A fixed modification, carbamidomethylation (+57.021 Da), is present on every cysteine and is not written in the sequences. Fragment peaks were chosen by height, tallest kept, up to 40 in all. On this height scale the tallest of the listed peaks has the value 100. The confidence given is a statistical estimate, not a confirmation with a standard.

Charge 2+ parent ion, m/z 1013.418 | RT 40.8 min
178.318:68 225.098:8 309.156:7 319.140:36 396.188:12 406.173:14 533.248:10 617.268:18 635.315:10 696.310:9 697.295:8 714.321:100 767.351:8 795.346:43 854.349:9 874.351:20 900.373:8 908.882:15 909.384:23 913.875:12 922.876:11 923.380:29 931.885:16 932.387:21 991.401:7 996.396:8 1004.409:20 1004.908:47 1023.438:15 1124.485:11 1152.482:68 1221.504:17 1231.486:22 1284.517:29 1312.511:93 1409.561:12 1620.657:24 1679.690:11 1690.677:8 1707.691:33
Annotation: int(SH) at 225.10, int(PPN) at 309.16, y2 at 319.14, int(PPNS) at 396.19, y3 at 406.17, int(PPNSH) at 533.25, y5 at 617.27, b5 at 635.32, y6-H2O at 696.31, y6-NH3 at 697.30, y6 at 714.32, a6 at 767.35, b6 at 795.35, b14++ at 854.35, y7 at 874.35, b15-H2O++ at 913.88, b15++ at 922.88, precursor-H2O++ at 1004.41, precursor-NH3++ at 1004.91, b8 at 1023.44, a9 at 1124.49, b9 at 1152.48, y10 at 1231.49, a10 at 1284.52, b10 at 1312.51, b11 at 1409.56, b13 at 1620.66, a14 at 1679.69, b14-NH3 at 1690.68, b14 at 1707.69
First choice: RTETFCPMECPPNSHY
ID confidence: very strong
Mods: only the fixed ones
Monoisotopic mass: 2024.8179 Da
Explained intensity: 77%
Cleavages seen: 9 of 15
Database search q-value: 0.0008
Order not shown by the fragments: R1-F5, P7-M8, P12-N13

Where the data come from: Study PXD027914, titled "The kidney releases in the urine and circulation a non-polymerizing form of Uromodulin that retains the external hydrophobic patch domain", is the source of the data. The sample was taken from Homo sapiens. Experimental condition: method: Orbitrap Fusion Lumos, chymotrypsin digest, EThcD. Digested with chymotrypsin. Fragmented by HCD.